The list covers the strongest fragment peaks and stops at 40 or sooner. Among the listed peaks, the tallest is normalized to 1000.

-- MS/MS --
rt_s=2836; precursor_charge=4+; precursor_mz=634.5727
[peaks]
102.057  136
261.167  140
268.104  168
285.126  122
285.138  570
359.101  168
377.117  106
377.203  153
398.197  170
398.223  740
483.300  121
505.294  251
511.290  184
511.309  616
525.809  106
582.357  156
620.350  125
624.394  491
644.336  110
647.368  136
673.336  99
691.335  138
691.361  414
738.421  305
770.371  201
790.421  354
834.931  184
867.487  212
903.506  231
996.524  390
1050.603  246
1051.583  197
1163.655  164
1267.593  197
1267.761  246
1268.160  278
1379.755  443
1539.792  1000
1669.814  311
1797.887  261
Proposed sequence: FHIIINEEC[Carbamidomethyl]SEIFLVADKTEK [very high]
Modifications: carbamidomethylation on C9
Elemental formula: C114H179N27O36S
Cleavages seen: 15 of 20
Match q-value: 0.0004
Protein: Major urinary protein 20 (Mup20, Q5FW60)
Species: Mus musculus
Order not shown by the fragments: F1-H2, S10-E11, A16-D17, T19-K21
Peak annotations: 377.203 [y3]; 505.294 [y4]; 691.361 [y6]; 790.421 [y7]; 903.506 [y8]; 1050.603 [y9]; 525.809 [y9^2]; 1163.655 [y10]; 1379.755 [y12]; 1539.792 [y13]; 834.931 [y14^2]; 1797.887 [y15]; 285.138 [b2]; 398.223 [b3]; 511.309 [b4]; 624.394 [b5]; 738.421 [b6]; 867.487 [b7]; 996.524 [b8]; 1268.160 [prec^2]; 377.117 [EC[Carbamidomethyl]S internal]; 102.057 [immonium E]

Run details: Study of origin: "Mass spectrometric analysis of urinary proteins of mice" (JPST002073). The sample was taken from Mus musculus. Mouse urinary proteins analysed by semiquantitative LC-MS/MS on a TripleTOF 5600. Enzyme used for proteolysis: trypsin. The instrument in this experiment was TripleTOF 5600.